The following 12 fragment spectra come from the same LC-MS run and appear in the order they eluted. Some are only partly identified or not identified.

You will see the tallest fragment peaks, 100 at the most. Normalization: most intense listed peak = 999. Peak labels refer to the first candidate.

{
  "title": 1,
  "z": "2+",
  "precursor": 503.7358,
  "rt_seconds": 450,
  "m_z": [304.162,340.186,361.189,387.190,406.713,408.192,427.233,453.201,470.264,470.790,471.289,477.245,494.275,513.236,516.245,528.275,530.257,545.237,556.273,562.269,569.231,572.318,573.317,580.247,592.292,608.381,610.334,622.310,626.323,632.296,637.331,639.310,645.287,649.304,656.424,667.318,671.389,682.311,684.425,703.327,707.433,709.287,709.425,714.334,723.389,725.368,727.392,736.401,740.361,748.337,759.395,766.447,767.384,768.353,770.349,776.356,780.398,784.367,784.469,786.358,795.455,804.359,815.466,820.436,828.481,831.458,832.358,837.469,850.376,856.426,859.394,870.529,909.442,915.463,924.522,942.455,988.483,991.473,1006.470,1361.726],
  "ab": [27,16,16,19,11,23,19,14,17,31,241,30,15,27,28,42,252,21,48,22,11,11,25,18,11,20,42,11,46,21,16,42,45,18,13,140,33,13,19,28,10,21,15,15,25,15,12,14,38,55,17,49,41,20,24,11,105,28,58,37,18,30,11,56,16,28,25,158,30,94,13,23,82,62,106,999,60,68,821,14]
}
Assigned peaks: 304.162 [y2+ +ER]; 580.247 [y4+ +EM(+15.99)]; 709.287 [y5+ +E]; 427.233 [b3+ +(+27.99)-LRE]; 556.273 [b4+ +E]; 832.358 [b6+ +M(+15.99)E]; 516.245 [y4-CH4SO+]; 645.287 [y5-CH4SO+]; 639.310 [b5-CH4SO+]; 768.353 [b6-CH4SO+]; 804.359 [a6+]; 1006.470 [prec+]
Peptide matches:
* (+27.99)-LREEM(+15.99)ER [0.30]

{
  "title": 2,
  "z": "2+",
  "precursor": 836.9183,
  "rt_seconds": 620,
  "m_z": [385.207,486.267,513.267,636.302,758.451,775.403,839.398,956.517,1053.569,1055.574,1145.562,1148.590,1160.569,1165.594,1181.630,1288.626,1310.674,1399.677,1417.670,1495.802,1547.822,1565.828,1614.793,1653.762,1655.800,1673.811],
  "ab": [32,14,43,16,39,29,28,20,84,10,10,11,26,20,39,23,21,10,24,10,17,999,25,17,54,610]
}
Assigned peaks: 758.451 [y7+]; 1160.569 [y10+ +P(+15.99)C(+57.02)E]; 1288.626 [y11+ +Q]; 1417.670 [y12+ +E]; 385.207 [b4+]; 513.267 [b5+ +Q]; 636.302 [y11-NH3++]
Peptide matches:
* AALEQP(+15.99)C(+57.02)EGSLTRPK [0.35]

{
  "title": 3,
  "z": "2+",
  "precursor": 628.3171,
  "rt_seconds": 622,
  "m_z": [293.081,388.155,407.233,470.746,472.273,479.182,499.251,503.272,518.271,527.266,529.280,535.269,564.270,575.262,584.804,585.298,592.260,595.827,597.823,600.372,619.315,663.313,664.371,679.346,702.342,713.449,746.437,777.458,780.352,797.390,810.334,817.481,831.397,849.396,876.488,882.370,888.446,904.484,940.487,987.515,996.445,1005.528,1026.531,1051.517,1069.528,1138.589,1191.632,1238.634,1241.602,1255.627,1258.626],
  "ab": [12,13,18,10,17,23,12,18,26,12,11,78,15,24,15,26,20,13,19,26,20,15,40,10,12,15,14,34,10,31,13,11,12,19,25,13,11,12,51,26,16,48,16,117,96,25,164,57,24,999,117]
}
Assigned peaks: 407.233 [y3+ +M(+15.99)IK]; 664.371 [y5+ +KE]; 777.458 [y6+ +L]; 940.487 [y7+ +M(+31.99)]; 470.746 [y7++]; 1069.528 [y8+ +E]; 535.269 [y8++]; 584.804 [y9++ +V]; 479.182 [b4+]; 592.260 [b5+ +L]; 849.396 [b7+ +KE]; 996.445 [b8+ +M(+15.99)]; 518.271 [y4-H2O+]; 600.372 [y5-CH4SO+]; 876.488 [y7-CH4SO+]; 1005.528 [y8-CH4SO+]; 1051.517 [y8-H2O+]; 503.272 [y8-CH4SO++]; 831.397 [b7-H2O+]; 564.270 [a5+]; 619.315 [prec-H2O++]; 1255.627 [prec+]
Peptide matches:
* SVEM(+31.99)LKEM(+15.99)IK [0.90]
Calculated mass: 1254.6200 Da
Intensity explained: 70%
Backbone bonds with an ion: 7 of 9
Source protein: Pyruvate kinase PKM (Pkm, P52480)

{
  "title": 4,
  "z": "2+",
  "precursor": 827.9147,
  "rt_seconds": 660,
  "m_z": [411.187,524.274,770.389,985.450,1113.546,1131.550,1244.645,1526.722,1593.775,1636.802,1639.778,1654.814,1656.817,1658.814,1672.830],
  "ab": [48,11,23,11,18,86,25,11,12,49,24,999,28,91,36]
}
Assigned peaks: 1131.550 [y9+]; 1244.645 [y10+ +L]; 411.187 [b4+]; 524.274 [b5+ +L]; 1113.546 [y9-H2O+]; 1654.814 [prec+]
Peptide matches:
* (-18.01)-EGLELPEDEEEKKK [0.35]

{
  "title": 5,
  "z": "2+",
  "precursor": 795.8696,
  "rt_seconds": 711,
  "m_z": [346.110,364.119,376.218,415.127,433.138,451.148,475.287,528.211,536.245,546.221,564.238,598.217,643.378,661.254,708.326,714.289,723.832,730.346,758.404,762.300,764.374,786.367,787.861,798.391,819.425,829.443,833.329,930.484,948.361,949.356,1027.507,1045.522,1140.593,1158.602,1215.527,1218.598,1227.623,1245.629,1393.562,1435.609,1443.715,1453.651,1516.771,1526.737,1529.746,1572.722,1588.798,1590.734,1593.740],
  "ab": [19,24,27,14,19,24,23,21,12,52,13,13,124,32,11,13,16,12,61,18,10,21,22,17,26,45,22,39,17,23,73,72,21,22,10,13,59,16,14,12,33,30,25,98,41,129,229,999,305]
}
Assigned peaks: 376.218 [y4+]; 475.287 [y5+ +V]; 643.378 [y7+ +PA]; 758.404 [y8+ +D]; 829.443 [y9+ +A]; 930.484 [y10+ +T]; 1045.522 [y11+ +D]; 1158.602 [y12+ +L]; 1227.623 [y13+ +S(-18.01)]; 1443.715 [y15+ +SE]; 364.119 [b3+ +M(+15.99)SE]; 433.138 [b4+ +S(-18.01)]; 546.221 [b5+ +L]; 661.254 [b6+ +D]; 762.300 [b7+ +T]; 833.329 [b8+ +A]; 948.361 [b9+ +D]; 1215.527 [b12+ +PAV]; 1027.507 [y11-H2O+]; 1140.593 [y12-H2O+]; 346.110 [b3-H2O+]; 415.127 [b4-H2O+]; 528.211 [b5-H2O+]; 1590.734 [prec+]
Peptide matches:
* M(+15.99)SES(-18.01)LDTADPAVTGAK [0.80]
* M(+15.99)S(-18.01)ESLDTADPAVTGAK [0.05]
Localization is not certain.
Source protein: Ras-related protein Rab-3A (Rab3a, P63011)

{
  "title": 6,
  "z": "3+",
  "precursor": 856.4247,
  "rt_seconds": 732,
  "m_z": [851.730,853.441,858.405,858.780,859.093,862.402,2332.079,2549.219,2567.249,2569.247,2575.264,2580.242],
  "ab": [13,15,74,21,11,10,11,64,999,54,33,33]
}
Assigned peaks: 2567.249 [prec+]
Peptide matches:
* EKETATLNC(+57.02)QSSGSKPAAQLTW(+3.99)R [0.30]

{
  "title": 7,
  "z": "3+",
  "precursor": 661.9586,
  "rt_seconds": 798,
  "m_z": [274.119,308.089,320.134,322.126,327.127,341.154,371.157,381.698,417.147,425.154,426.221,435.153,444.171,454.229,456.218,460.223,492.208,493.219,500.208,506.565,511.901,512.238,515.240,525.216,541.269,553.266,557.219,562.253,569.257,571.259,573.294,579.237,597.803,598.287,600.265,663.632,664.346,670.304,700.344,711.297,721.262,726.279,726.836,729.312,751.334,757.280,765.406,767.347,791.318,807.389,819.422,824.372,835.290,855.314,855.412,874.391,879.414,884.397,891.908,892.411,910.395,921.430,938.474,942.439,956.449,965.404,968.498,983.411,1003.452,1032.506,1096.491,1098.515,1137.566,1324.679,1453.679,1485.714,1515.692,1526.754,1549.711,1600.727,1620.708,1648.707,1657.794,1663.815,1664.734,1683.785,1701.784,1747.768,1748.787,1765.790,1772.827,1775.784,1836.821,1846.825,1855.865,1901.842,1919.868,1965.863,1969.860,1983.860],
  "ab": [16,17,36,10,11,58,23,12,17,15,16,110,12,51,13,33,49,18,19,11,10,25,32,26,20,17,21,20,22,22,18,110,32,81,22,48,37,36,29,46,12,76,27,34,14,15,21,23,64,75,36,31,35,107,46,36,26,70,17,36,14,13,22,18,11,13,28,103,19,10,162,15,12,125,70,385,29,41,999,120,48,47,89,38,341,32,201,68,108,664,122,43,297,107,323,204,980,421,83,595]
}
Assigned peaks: 726.279 [y5+]; 855.314 [y6+ +E]; 983.411 [y7+ +K]; 492.208 [y7++]; 1096.491 [y8+ +I]; 726.836 [y11++ +ENI]; 1549.711 [y12+ +P]; 1664.734 [y13+ +D]; 1765.790 [y14+ +T]; 1836.821 [y15+ +A]; 435.153 [b4+]; 965.404 [y7-H2O+]; 1747.768 [y14-H2O+]; 874.391 [y14-H2O++]; 910.395 [y15-NH3++]; 371.157 [b4-CH4SO+]; 417.147 [b4-H2O+]; 711.297 [b7-CH4SO+]; 757.280 [b7-H2O+]; 824.372 [b8-CH4SO+]; 751.334 [b13-NH3++]; 1983.860 [prec+]; 454.229 [internal PENI]
Peptide matches:
* M(+15.99)ATDPENIIKEM(+31.99)PMC(+57.02)R [0.45]
* M(+15.99)ATDPENIIKEMPM(+31.99)C(+57.02)R [0.40]
Localization is not certain.
Source protein: Synaptophysin (Syp, Q62277)

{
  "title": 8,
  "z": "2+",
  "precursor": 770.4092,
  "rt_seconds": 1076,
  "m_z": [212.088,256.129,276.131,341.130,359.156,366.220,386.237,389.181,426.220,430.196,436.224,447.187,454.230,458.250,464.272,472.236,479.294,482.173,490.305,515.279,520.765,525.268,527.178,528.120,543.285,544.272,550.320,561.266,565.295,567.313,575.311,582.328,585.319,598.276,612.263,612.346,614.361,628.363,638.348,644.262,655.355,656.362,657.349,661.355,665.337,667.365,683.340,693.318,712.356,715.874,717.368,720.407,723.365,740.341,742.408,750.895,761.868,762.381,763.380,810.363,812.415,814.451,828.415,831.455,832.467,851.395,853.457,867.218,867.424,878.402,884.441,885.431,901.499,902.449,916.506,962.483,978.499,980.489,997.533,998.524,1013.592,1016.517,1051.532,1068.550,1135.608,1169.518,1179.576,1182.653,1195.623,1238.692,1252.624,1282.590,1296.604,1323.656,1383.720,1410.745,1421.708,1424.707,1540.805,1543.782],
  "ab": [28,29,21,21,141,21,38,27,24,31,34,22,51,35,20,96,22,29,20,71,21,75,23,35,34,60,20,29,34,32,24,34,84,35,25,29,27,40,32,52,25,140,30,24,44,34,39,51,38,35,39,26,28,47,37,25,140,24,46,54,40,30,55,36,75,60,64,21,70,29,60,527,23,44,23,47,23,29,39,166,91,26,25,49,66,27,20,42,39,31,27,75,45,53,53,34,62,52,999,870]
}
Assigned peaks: none
Peptide matches: unassigned

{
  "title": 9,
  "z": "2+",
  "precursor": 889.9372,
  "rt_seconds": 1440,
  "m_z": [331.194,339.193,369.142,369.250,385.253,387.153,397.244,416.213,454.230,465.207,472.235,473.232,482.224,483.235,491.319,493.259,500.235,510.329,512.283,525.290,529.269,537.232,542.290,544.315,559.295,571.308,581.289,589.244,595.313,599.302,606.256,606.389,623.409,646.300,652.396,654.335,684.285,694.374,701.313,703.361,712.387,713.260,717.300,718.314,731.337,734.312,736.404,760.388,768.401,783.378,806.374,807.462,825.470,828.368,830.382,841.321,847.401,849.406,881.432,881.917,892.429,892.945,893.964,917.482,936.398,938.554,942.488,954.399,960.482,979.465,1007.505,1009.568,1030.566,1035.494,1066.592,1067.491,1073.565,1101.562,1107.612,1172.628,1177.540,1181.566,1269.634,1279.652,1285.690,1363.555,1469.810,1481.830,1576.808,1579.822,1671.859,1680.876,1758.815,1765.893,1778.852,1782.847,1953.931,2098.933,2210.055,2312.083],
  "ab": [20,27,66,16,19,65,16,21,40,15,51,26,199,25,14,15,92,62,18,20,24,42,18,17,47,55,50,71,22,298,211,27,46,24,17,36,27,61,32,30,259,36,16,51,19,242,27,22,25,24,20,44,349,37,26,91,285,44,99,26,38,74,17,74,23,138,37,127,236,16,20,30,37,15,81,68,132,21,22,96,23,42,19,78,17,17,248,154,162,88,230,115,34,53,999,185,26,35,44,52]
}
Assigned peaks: 713.260 [y5+]; 841.321 [y6+ +Q]; 954.399 [y7+ +L]; 1067.491 [y8+ +L]; 1279.652 [y10+ +VL]; 1576.808 [y13+ +PSI]; 387.153 [b4+]; 500.235 [b5+ +I]; 599.302 [b6+ +V]; 712.387 [b7+ +L]; 825.470 [b8+ +L]; 938.554 [b9+ +L]; 936.398 [y7-H2O+]; 369.142 [b4-H2O+]; 482.224 [b5-H2O+]; 581.289 [b6-H2O+]; 694.374 [b7-H2O+]; 807.462 [b8-H2O+]; 571.308 [a6+]; 881.432 [prec-NH3++]; 397.244 [internal PSIV]; 510.329 [internal PSIVL]; 623.409 [internal PSIVLL]
Peptide matches:
* SDPSIVLLLQC(+57.02)DM(+31.99)QK [0.85]
Calculated mass: 1777.8590 Da
Intensity explained: 33%
Backbone bonds with an ion: 8 of 14
Source protein: Hippocalcin-like protein 4 (Hpcal4, Q8BGZ1)

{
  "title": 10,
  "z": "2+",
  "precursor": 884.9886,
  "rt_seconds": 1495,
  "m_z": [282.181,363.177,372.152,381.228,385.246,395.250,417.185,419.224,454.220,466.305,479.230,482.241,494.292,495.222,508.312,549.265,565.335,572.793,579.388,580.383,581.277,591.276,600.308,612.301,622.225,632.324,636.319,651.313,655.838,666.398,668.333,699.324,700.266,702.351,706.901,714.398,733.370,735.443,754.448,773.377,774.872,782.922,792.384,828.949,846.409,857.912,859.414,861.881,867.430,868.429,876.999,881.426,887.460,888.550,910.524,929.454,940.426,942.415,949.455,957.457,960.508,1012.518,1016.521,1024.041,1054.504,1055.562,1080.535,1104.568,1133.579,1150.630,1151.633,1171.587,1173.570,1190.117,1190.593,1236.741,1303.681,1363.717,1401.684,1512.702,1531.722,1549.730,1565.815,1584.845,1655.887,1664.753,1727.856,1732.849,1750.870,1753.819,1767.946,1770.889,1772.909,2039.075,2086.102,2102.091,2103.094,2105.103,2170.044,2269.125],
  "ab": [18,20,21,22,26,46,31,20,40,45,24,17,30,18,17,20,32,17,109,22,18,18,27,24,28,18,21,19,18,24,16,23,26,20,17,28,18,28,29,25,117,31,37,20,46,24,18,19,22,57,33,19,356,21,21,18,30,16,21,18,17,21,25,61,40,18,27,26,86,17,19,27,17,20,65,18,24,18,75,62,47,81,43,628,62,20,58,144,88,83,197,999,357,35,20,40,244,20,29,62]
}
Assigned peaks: 632.324 [y5+]; 846.409 [y7+ +S(+27.99)V]; 1016.521 [y9+ +GI]; 1190.593 [y11+ +SS]; 1303.681 [y12+ +I]; 1584.845 [y15+ +PAL]; 1655.887 [y16+ +A]; 282.181 [b3+ +IAP]; 466.305 [b5+ +AL]; 579.388 [b6+ +I]; 1236.741 [b13+]; 1173.570 [y11-NH3+]; 735.443 [b8-H2O+]
Peptide matches:
* IAPALISSGIS(+27.99)VVEQEK [0.45]
* IAPALISSGISVVEQEK(+27.99) [0.40]
Localization is not certain.
Source protein: Gamma-enolase (Eno2, P17183)

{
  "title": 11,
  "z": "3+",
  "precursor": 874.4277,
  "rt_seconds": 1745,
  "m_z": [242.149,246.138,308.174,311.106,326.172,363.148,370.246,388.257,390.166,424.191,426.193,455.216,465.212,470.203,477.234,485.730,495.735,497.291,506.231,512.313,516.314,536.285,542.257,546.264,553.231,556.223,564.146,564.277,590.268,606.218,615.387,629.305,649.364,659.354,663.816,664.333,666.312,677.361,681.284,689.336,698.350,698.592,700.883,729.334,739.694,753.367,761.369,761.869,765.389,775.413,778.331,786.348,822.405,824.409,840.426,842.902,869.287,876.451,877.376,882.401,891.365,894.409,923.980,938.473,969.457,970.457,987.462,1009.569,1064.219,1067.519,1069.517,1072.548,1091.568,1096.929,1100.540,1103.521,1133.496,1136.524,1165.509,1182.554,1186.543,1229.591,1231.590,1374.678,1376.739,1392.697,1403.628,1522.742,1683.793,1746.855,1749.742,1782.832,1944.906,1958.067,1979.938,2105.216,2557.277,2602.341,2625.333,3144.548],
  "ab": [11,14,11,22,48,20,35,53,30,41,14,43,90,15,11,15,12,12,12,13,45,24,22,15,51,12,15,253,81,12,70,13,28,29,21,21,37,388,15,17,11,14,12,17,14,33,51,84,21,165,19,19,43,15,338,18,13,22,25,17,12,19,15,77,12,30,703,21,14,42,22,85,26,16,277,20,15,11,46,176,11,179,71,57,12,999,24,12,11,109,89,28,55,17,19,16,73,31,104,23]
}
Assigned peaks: 388.257 [y3+ +QLK]; 516.314 [y4+ +Q]; 615.387 [y5+ +V]; 775.413 [y6+ +C(+57.02)]; 938.473 [y7+ +Y]; 1067.519 [y8+ +E]; 1182.554 [y9+ +D]; 1392.697 [y11+ +PI]; 761.369 [y12++ +E]; 1944.906 [y15+ +YM(+15.99)I]; 465.212 [b4+]; 564.277 [b5+ +V]; 677.361 [b6+ +I]; 840.426 [b7+ +Y]; 987.462 [b8+ +M(+15.99)]; 1100.540 [b9+ +I]; 1229.591 [b10+ +E]; 663.816 [b11++ +P]; 1683.793 [b14+ +IDE]; 370.246 [y3-H2O+]; 1165.509 [y9-NH3+]; 1374.678 [y11-H2O+]; 546.264 [b5-H2O+]; 659.354 [b6-H2O+]; 822.405 [b7-H2O+]; 969.457 [b8-H2O+]; 308.174 [a3+]; 536.285 [a5+]; 649.364 [a6+]; 1072.548 [a9+]; 242.149 [internal QL]; 311.106 [internal YM(+15.99)]; 326.172 [internal PID]; 424.191 [internal IYM(+15.99)]; 455.216 [internal EPID]; 553.231 [internal YM(+15.99)IE]; 761.869 [y12++ M+1]
Peptide matches:
* (+27.99)-HGLEVIYM(+15.99)IEPIDEYC(+57.02)VQQLK [0.75]

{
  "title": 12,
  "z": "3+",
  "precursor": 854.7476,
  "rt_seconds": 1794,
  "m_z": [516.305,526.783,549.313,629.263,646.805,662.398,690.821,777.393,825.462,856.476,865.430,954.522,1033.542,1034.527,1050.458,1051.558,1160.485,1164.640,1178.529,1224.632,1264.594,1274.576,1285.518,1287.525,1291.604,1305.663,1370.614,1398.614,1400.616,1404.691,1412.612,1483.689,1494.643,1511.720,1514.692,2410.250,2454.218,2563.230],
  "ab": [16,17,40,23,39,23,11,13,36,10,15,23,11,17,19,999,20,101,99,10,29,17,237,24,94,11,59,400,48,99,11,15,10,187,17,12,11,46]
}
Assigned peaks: 549.313 [y4+]; 662.398 [y5+ +L]; 825.462 [y6+ +Y]; 1051.558 [y8+ +PE]; 1164.640 [y9+ +I]; 1285.518 [b10+]; 1398.614 [b11+ +L]; 1033.542 [y8-H2O+]; 1034.527 [y8-NH3+]; 1370.614 [a11+]
Peptide matches:
* RVFIM(+31.99)DSC(+57.02)DELIPEYLNFIR [0.35]

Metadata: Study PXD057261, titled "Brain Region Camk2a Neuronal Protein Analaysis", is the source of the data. The sample was prepared from Mus musculus. Camk2a+ excitatory neurons in mice were labelled in vivo with a cell-type-specific BONCAT tool (mutant PheRS expressed under Camk2a-Cre), brain regions were dissected, and labelled nascent proteins were enriched and analysed by LC-MS. These runs compare cortex from a BONCAT transgenic mouse with a wild-type background control to identify labelled neuronal proteins. Sample details: extract: BONCAT-labelled protein enrichment (DBCO beads). The proteins were cleaved with trypsin. Data were collected on timsTOF Pro.